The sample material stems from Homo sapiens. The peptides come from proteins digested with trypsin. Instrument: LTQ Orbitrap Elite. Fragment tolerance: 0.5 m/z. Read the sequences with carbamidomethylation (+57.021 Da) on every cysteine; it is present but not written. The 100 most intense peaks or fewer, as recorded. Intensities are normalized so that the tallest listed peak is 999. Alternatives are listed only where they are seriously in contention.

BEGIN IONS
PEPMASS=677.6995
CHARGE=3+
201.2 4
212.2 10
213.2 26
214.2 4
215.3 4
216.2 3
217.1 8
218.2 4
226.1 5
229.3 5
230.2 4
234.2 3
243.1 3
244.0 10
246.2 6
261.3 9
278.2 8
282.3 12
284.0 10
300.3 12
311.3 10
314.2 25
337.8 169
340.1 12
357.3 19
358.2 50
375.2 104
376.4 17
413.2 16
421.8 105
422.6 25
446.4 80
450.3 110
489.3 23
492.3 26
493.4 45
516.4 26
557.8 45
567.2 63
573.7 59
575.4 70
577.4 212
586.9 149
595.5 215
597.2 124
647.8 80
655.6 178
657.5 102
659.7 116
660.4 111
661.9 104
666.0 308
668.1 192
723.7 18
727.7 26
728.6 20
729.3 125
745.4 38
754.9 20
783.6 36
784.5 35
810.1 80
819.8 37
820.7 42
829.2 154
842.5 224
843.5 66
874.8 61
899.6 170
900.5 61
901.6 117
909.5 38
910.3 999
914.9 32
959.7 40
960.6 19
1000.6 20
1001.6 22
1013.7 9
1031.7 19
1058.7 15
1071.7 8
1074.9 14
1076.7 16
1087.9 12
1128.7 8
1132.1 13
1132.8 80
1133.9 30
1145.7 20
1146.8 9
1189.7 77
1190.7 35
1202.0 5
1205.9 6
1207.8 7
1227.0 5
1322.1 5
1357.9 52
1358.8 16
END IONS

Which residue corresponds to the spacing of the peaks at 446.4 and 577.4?
The gap amounts to 131.0; the matching residue is methionine (M) at residue mass 131.0.

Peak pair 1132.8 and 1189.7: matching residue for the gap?
The spacing of 56.9 matches glycine (G), whose residue mass is 57.0.

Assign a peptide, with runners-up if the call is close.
{"IVAER(+6)PGTNSTGPAPMAPPR(+6)": "near certain, 99%"}

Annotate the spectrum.
- b2, 213.2
- y6 2+, 337.8
- y3-NH3, 358.2
- y3, 375.2
- y3 isotope, 376.4
- y8 2+, 421.8
- y4, 446.4
- y9 2+, 450.3
- b10 2+, 516.4
- b11-H2O 2+, 557.8
- b5, 575.4
- y5, 577.4
- b12 2+, 595.5
- y6-NH3, 657.5
- y15 2+, 729.3
- y7, 745.4
- y16 2+, 810.1
- b17 2+, 829.2
- y8, 842.5
- y8 isotope, 843.5
- y9, 899.6
- y9 isotope, 900.5
- y18 2+, 910.3
- y19 2+, 959.7
- b11, 1132.8
- b11 isotope, 1133.9
- b12, 1189.7
- b12 isotope, 1190.7
- b14, 1357.9
- b14 isotope, 1358.8